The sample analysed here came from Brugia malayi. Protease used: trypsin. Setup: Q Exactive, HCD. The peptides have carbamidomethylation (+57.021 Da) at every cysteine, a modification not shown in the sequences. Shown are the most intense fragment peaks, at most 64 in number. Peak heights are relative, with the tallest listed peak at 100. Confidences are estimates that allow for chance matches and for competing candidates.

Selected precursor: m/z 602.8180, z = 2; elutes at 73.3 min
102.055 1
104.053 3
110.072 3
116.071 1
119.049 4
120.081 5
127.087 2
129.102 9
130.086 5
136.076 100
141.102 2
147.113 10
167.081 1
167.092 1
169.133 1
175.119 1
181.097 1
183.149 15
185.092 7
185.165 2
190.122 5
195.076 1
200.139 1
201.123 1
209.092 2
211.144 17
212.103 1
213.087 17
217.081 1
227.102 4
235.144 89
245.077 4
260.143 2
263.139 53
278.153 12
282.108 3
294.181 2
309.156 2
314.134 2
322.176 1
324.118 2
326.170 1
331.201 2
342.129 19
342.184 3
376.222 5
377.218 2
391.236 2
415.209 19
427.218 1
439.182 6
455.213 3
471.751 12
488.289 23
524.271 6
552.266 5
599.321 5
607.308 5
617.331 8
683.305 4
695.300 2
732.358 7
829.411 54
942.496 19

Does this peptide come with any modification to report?
No, none to report.

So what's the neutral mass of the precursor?
The neutral mass is 1203.621 Da, from (m/z − 1.00728) × 2.

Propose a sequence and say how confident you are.
YVLPDEPLMK
Conf.: 99%

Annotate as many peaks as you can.
y1+ 147.113
y2+ 278.153
y3+ 391.236
y4+ 488.289
y5+ 617.331
y6+ 732.358
y7+ 829.411
y7++ 415.209
y8+ 942.496
y8++ 471.751
b2+ 263.139
b3+ 376.222
y1-H2O+ 129.102
y1-NH3+ 130.086
y2-H2O+ 260.143
y5-H2O+ 599.321
a2+ 235.144
internal-LP-CO 183.149
internal-PD-CO 185.092
internal-EP-H2O 209.092
internal-LP 211.144
internal-PD 213.087
internal-DE-CO 217.081
internal-EP 227.102
internal-DE 245.077
internal-PDE-H2O 324.118
internal-LPD 326.170
internal-PDE 342.129
internal-PLM 342.184
internal-PDEP 439.182
internal-LPDE 455.213
internal-PDEPL 552.266
internal-PDEPLM 683.305
Imm-E 102.055
Imm-M 104.053
Imm-Y 136.076

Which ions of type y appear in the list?
y1, y2, y3, y4, y5, y6, y7 and y8.

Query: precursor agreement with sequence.
The m/z calculates to 602.8177, so the error is +0.4 ppm.

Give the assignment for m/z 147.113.
m/z 147.113 is assigned as y1+, that is, the last residue (K), charge 1+.